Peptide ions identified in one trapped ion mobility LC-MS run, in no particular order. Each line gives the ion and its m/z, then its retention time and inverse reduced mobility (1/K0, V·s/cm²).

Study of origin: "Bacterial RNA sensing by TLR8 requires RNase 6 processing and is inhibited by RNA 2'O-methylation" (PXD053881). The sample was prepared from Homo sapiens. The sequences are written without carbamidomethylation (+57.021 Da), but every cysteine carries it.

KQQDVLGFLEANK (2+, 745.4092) RT 62.8 min; 1/K0 = 1.006
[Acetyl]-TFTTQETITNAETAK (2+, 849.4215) RT 48.7 min; 1/K0 = 1.083
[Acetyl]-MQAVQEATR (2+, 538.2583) RT 24.4 min; 1/K0 = 0.856
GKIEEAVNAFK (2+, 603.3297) RT 37.1 min; 1/K0 = 0.913
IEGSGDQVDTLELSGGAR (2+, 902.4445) RT 46.3 min; 1/K0 = 1.081
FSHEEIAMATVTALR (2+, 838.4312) RT 62.4 min; 1/K0 = 1.081
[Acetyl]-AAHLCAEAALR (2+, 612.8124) RT 27.6 min; 1/K0 = 0.919
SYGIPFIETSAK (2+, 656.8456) RT 69.7 min; 1/K0 = 0.947
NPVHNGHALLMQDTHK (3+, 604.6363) RT 11.4 min; 1/K0 = 0.870
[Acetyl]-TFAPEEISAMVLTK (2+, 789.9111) RT 88.2 min; 1/K0 = 1.035
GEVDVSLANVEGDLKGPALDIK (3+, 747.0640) RT 79.2 min; 1/K0 = 0.919
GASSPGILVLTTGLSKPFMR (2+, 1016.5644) RT 83.0 min; 1/K0 = 1.300
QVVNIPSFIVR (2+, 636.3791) RT 75.0 min; 1/K0 = 0.948
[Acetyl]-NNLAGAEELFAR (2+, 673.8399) RT 73.7 min; 1/K0 = 0.929
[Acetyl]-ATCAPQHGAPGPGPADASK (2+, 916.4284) RT 11.7 min; 1/K0 = 1.147
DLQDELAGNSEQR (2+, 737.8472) RT 38.8 min; 1/K0 = 0.980
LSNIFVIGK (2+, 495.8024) RT 62.2 min; 1/K0 = 0.809
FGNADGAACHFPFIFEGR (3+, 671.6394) RT 77.1 min; 1/K0 = 0.843
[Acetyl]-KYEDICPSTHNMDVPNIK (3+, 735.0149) RT 51.7 min; 1/K0 = 0.892
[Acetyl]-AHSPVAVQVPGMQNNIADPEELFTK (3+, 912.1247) RT 85.1 min; 1/K0 = 0.991
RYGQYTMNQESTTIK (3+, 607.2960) RT 23.8 min; 1/K0 = 0.825